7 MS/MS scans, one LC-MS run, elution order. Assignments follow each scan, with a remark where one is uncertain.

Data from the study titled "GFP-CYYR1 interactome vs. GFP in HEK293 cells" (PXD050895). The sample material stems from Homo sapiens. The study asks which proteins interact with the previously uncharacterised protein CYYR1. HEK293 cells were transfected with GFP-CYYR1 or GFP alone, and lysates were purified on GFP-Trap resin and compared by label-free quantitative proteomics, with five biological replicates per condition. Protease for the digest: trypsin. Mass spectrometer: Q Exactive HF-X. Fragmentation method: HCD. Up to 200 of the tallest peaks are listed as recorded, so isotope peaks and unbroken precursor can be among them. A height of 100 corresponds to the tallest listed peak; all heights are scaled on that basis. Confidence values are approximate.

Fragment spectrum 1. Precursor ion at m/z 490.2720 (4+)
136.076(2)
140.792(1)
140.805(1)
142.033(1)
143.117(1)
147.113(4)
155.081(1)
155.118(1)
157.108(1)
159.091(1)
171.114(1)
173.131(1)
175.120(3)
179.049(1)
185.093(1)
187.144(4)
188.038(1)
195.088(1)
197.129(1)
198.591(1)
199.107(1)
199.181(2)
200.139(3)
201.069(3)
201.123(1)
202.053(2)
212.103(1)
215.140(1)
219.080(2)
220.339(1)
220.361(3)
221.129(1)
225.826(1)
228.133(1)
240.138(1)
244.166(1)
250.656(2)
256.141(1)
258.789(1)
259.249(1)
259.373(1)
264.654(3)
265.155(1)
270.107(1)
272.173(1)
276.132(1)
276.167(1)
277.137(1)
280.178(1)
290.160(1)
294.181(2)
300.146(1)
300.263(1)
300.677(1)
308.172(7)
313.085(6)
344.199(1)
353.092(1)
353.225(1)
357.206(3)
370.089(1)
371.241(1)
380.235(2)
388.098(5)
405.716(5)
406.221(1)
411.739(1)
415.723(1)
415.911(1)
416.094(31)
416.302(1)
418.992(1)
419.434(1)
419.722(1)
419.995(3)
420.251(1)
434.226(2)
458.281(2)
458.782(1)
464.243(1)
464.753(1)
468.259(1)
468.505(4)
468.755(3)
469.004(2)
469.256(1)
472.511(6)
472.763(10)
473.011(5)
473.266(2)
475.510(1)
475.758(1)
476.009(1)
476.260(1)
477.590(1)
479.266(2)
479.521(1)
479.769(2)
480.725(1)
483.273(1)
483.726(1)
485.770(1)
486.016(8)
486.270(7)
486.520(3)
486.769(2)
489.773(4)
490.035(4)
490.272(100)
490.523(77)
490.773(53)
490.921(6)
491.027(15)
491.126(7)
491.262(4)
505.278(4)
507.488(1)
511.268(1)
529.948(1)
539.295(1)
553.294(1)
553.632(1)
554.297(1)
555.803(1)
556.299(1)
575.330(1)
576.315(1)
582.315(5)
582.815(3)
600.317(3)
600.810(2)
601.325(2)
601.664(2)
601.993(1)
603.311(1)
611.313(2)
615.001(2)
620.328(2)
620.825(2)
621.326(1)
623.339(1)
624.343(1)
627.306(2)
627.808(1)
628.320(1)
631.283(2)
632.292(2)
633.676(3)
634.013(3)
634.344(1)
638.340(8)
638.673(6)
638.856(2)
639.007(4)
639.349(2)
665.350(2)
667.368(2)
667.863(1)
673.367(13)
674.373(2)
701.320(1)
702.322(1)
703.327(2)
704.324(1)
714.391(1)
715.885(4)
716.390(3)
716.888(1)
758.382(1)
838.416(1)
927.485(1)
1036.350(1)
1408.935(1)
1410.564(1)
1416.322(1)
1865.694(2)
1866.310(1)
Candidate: no confident match

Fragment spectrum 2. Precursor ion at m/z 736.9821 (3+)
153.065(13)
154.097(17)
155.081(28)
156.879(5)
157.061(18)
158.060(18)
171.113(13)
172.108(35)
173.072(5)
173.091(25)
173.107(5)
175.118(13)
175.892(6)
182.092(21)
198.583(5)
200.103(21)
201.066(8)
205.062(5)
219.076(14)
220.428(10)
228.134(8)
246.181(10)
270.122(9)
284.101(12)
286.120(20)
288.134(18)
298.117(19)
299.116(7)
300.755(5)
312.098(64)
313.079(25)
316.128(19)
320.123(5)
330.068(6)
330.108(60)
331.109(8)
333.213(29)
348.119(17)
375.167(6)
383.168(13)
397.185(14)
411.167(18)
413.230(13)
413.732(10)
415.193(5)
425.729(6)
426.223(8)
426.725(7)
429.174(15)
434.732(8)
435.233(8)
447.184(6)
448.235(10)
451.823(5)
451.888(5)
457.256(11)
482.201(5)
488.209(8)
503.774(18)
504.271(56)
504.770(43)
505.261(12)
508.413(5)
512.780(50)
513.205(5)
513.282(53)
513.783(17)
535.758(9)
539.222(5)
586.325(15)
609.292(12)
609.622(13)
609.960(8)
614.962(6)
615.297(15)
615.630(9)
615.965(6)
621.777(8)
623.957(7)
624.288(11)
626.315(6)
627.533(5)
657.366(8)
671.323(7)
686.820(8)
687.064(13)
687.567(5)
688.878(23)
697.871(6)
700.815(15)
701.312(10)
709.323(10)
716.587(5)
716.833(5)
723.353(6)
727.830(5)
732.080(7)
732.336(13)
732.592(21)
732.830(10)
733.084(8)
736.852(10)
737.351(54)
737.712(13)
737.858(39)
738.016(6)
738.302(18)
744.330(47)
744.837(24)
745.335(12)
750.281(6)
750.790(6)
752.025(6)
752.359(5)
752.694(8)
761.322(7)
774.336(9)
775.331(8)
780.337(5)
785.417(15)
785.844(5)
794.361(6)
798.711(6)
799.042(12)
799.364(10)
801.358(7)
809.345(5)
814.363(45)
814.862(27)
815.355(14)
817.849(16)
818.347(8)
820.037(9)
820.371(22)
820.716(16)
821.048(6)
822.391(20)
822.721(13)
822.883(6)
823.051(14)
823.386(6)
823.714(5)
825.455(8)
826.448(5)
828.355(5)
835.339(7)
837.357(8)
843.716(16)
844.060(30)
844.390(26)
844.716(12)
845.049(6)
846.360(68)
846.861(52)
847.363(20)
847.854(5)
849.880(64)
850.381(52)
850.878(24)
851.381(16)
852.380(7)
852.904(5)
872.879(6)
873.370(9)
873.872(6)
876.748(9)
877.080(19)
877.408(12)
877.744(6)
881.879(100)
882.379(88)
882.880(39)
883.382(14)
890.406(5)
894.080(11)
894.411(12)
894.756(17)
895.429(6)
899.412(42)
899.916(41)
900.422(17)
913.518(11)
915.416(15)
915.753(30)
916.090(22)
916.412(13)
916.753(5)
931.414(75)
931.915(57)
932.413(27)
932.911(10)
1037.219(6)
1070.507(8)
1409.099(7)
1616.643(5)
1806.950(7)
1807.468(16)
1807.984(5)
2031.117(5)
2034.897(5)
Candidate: unassigned

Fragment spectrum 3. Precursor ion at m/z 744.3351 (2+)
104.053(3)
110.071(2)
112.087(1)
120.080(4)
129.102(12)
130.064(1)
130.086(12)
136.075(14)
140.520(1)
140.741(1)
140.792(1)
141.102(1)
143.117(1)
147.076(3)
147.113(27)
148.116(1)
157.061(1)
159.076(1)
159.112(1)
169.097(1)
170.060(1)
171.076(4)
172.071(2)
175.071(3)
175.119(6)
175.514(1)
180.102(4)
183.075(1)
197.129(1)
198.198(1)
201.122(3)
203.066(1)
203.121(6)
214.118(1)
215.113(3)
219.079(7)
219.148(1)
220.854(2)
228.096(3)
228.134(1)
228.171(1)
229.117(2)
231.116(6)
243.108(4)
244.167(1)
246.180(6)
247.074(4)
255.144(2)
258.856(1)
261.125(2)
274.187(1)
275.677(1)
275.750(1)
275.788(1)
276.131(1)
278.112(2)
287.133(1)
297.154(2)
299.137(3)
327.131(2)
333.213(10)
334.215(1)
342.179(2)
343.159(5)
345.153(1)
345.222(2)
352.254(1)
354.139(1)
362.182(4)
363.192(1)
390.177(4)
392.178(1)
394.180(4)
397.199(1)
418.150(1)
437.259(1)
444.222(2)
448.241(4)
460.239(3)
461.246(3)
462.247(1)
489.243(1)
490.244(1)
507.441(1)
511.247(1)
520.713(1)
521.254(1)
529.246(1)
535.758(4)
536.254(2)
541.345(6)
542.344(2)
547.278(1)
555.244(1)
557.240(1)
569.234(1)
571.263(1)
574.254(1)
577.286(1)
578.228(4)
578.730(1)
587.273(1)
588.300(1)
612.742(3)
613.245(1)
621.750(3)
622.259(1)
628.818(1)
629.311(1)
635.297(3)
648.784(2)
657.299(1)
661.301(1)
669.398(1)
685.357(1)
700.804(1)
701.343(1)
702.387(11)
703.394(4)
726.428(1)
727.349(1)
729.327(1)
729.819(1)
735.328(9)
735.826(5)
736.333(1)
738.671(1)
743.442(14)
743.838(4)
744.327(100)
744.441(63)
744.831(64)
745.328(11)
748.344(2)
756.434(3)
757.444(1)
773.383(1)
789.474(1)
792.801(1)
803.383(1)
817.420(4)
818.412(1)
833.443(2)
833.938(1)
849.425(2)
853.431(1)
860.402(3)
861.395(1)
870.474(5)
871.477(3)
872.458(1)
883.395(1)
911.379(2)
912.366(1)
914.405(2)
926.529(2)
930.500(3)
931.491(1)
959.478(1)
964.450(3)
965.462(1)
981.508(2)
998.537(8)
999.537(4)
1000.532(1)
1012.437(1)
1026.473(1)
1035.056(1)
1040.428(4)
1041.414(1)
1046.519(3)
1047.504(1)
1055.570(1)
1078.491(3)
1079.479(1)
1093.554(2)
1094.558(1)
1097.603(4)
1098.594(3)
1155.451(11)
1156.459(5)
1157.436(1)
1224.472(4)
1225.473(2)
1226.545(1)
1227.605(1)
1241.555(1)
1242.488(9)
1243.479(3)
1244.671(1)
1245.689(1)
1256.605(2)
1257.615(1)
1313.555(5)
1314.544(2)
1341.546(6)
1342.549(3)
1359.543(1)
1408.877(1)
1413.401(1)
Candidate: unidentified
A peptide near this m/z would explain some peaks: GGGAFVQNSQPVAVR, charge 2, m/z 743.89; its peaks: b(3) 172.071, y(1) 175.119, b(4) 243.108, y(2) 274.187, y(3) 345.222, b(5) 390.177, b(6) 489.243, y(5) 541.345, y(7) 756.434, y(8) 870.474, y(9) 998.537, y(10) 1097.603, y(11) 1244.671

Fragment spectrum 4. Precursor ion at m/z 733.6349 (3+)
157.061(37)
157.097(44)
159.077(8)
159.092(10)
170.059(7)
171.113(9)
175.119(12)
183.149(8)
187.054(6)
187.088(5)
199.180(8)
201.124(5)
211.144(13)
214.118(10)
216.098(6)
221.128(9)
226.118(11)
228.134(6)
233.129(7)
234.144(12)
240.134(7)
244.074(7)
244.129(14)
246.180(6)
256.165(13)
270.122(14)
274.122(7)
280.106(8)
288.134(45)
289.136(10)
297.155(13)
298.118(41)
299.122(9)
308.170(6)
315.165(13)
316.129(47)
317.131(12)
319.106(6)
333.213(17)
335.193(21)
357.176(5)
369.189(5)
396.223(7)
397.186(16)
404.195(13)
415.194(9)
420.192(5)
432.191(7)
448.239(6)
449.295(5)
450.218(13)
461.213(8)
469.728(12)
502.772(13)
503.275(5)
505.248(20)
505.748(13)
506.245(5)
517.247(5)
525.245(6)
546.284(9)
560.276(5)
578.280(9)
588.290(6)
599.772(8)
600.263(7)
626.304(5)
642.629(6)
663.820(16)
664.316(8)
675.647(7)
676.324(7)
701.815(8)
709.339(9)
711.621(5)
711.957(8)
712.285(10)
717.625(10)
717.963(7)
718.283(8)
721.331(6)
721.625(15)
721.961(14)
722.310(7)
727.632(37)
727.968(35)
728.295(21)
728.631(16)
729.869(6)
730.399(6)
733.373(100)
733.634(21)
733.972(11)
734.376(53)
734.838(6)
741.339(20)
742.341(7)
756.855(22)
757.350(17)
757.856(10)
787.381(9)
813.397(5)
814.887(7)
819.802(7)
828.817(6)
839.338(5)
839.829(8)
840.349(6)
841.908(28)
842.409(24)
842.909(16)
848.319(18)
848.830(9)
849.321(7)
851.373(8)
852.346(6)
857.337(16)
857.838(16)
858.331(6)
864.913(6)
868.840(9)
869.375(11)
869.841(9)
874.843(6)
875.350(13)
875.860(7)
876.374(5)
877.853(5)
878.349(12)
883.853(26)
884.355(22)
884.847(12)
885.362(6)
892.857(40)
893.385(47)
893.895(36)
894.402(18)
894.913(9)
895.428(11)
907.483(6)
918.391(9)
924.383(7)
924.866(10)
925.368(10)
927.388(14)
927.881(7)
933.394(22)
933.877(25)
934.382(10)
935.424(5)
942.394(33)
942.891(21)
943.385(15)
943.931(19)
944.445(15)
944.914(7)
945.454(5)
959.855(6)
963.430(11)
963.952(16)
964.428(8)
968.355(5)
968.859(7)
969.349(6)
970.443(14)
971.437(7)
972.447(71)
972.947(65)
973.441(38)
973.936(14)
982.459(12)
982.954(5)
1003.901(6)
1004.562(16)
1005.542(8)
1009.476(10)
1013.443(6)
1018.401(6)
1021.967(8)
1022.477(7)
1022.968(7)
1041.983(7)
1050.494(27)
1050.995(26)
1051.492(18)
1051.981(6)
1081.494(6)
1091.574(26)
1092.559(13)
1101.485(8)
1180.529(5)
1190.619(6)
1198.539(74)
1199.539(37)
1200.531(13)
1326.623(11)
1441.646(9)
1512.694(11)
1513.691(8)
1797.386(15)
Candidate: none found
A peptide near this m/z would explain some peaks: VGVGTCGIADKPMTQYQDTSK, charge 3, m/z 733.68; its peaks: b(2) 157.097, y(2) 234.144, b(3) 256.165, y(3) 335.193, y(4) 450.218, b(6) 517.247, y(5) 578.280, y(6) 741.339, y(8) 970.443, y(9) 1101.485, y(10) 1198.539, y(13) 1512.694

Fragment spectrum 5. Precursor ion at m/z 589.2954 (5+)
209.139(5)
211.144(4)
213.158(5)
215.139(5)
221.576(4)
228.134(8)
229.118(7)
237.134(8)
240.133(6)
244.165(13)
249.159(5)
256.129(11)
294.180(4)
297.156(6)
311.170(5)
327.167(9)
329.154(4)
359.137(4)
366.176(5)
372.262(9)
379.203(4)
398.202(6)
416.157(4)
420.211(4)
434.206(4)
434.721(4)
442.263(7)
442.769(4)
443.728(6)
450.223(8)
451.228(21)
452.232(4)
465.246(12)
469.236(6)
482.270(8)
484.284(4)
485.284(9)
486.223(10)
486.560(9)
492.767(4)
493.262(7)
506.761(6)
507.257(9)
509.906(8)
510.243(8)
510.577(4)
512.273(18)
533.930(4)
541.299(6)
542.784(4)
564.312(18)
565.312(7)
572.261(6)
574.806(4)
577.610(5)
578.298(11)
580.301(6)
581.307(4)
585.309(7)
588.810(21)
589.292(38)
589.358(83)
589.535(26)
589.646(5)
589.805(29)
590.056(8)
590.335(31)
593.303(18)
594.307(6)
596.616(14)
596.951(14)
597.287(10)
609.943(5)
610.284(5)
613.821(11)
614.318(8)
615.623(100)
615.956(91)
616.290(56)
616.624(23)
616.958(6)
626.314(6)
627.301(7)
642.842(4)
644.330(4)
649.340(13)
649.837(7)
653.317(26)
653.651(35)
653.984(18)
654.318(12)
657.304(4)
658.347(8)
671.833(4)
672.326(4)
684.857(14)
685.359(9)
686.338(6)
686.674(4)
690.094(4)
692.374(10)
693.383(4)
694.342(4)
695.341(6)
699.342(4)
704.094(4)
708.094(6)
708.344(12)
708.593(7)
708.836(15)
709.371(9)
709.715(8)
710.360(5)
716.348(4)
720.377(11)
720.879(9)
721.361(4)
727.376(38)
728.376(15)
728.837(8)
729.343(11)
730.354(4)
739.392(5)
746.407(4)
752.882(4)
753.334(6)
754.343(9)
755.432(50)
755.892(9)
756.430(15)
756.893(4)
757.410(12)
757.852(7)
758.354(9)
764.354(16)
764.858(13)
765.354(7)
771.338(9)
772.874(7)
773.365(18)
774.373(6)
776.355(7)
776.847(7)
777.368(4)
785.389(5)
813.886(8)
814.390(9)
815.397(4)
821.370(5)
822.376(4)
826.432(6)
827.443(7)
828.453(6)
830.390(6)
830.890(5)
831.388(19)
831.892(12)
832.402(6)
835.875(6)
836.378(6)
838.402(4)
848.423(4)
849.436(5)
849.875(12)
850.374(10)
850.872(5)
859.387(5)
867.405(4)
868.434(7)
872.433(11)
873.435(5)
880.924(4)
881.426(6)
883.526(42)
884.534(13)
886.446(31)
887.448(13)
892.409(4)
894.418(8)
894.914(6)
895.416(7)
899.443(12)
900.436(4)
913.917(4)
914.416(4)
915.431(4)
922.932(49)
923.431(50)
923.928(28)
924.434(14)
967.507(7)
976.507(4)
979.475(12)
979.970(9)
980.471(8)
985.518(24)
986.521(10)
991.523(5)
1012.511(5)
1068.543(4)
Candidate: no peptide assigned

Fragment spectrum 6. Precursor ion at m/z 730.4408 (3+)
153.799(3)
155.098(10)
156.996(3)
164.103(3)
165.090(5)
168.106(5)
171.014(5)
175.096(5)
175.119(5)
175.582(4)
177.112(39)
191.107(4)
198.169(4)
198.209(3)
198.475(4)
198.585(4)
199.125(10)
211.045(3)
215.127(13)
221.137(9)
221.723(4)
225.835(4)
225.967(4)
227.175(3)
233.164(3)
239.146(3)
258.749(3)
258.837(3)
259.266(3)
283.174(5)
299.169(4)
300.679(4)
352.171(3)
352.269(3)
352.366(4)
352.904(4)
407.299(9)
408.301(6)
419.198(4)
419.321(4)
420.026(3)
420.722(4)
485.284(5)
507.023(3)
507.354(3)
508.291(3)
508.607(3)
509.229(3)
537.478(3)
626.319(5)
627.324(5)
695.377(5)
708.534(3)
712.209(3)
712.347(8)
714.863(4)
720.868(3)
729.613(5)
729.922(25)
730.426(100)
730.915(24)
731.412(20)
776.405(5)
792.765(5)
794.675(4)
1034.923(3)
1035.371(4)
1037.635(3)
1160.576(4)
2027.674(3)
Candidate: unidentified

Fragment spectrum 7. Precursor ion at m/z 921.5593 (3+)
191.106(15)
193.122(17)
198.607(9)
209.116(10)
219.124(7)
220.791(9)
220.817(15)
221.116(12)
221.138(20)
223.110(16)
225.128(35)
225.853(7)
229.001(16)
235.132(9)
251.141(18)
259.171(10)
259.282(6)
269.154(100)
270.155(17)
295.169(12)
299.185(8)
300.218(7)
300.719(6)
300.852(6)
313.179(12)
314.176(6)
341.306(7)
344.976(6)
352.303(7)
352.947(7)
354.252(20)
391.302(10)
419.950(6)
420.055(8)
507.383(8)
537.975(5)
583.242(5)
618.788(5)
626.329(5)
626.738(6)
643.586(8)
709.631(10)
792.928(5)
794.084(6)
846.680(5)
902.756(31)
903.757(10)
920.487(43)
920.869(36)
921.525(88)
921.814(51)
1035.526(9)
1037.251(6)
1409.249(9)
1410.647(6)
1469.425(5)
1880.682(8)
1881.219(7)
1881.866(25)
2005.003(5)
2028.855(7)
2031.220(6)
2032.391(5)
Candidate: unidentified